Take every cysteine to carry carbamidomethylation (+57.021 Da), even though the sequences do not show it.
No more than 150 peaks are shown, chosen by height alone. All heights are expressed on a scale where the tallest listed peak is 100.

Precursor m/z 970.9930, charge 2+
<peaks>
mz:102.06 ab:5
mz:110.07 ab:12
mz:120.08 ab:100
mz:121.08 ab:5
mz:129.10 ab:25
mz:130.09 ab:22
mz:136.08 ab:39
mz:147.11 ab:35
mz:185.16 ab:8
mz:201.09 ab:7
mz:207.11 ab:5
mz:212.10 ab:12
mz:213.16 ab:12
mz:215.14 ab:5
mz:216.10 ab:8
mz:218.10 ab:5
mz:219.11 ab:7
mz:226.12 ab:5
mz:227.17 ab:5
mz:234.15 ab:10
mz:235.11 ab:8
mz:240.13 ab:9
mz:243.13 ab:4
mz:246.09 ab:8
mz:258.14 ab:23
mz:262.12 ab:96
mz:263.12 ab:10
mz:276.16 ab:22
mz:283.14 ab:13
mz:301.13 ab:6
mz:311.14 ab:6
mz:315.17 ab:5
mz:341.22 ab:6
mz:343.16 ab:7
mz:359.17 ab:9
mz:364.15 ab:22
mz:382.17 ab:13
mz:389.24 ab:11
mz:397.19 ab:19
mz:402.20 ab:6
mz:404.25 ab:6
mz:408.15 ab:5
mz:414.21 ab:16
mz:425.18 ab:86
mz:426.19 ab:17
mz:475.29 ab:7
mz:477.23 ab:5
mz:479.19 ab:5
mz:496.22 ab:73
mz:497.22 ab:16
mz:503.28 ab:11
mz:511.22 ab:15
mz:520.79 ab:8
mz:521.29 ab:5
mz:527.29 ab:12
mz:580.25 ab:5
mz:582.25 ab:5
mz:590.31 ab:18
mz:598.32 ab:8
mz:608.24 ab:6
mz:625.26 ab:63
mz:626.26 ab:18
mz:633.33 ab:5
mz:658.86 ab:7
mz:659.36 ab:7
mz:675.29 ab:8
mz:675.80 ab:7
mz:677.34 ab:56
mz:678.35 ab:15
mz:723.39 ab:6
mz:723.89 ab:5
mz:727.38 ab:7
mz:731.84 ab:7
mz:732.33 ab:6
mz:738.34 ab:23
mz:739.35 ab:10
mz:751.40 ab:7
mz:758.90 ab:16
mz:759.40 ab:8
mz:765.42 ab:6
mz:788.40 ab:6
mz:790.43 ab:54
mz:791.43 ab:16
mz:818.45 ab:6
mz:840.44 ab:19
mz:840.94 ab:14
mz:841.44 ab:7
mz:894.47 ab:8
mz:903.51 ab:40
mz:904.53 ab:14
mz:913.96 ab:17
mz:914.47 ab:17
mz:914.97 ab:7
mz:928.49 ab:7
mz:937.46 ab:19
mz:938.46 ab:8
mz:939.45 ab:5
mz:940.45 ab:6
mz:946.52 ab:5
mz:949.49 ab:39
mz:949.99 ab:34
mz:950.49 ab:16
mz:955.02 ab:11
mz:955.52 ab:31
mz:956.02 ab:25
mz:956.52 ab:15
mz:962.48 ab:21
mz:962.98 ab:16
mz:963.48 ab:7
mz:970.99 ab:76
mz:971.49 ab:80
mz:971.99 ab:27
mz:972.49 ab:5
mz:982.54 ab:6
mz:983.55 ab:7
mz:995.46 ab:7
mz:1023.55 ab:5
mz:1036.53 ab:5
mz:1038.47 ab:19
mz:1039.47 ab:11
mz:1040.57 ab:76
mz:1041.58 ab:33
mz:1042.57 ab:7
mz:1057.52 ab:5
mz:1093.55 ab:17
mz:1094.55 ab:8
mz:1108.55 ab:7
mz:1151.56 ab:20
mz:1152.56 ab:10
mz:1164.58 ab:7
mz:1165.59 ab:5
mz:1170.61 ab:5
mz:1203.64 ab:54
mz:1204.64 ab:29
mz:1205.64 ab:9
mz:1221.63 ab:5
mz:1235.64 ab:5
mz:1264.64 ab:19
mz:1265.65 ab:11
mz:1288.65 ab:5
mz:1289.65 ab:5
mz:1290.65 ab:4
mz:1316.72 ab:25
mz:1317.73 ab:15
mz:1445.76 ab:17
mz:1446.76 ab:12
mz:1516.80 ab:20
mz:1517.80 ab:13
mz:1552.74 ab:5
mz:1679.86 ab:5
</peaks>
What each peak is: 147.11: y1+, 276.16: y2+, 389.24: y3+, 503.28: y4+, 590.31: y5+, 677.34: y6+, 790.43: y7+, 903.51: y8+, 1040.57: y9+, 520.79: y9++, 1203.64: y10+, 1316.72: y11+, 658.86: y11++, 1445.76: y12+, 723.39: y12++, 1516.80: y13+, 758.90: y13++, 1679.86: y14+, 840.44: y14++, 913.96: y15++, 262.12: b2+, 425.18: b3+, 496.22: b4+, 625.26: b5+, 738.34: b6+, 1038.47: b8+, 1151.56: b9+, 1264.64: b10+, 1552.74: b13+, 129.10: y1-H2O+, 130.09: y1-NH3+, 258.14: y2-H2O+, 1023.55: y9-NH3+, 397.19: a3+, 962.48: parent-NH3++, 970.99: parent++, 201.09: AE internal, 207.11: YA-CO internal, 215.14: EL-CO internal, 227.17: II internal, 235.11: YA internal, 243.13: EL internal, 283.14: FY-CO internal, 301.13: YH internal, 311.14: FY internal, 315.17: SNL internal, 364.15: YAE internal, 382.17: FYA internal, 402.20: ISSN internal, 477.23: YAEL internal, 511.22: FYAE internal, 102.06: imm(E), 110.07: imm(H), 120.08: imm(F), 136.08: imm(Y), 121.08: imm(F) iso1, 263.12: b2+ iso1, 426.19: b3+ iso1, 497.22: b4+ iso1, 521.29: y9++ iso1, 626.26: b5+ iso1, 678.35: y6+ iso1, 723.89: y12++ iso1, 739.35: b6+ iso1, 759.40: y13++ iso1, 791.43: y7+ iso1, 840.94: y14++ iso1, 841.44: y14++ iso2, 914.47: y15++ iso1, 914.97: y15++ iso2, 962.98: parent-NH3++ iso1, 963.48: parent-NH3++ iso2, 971.49: parent++ iso1, 971.99: parent++ iso2, 972.49: parent++ iso3, 1039.47: b8+ iso1, 1041.58: y9+ iso1, 1152.56: b9+ iso1, 1204.64: y10+ iso1, 1205.64: y10+ iso2, 1265.65: b10+ iso1, 1317.73: y11+ iso1, 1446.76: y12+ iso1, 1517.80: y13+ iso1
Candidate: [Carbamyl]-AFYAELYHIISSNLEK, probability 99%
Mods: carbamylation on the N-terminus | Calculated monoisotopic mass: 1939.9680 Da | Precursor mass error: +1.8 ppm | Organism: Homo sapiens | Precursor neutral mass: 1939.971 Da

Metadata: The sample under study is from Homo sapiens. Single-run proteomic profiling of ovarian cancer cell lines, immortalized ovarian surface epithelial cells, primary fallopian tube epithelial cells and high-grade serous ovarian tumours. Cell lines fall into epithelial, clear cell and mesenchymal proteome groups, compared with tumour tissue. Conditions of this sample: material: cell line; strain: KURAMOCHI. The proteins had been digested by trypsin. Which fragmentation method? HCD.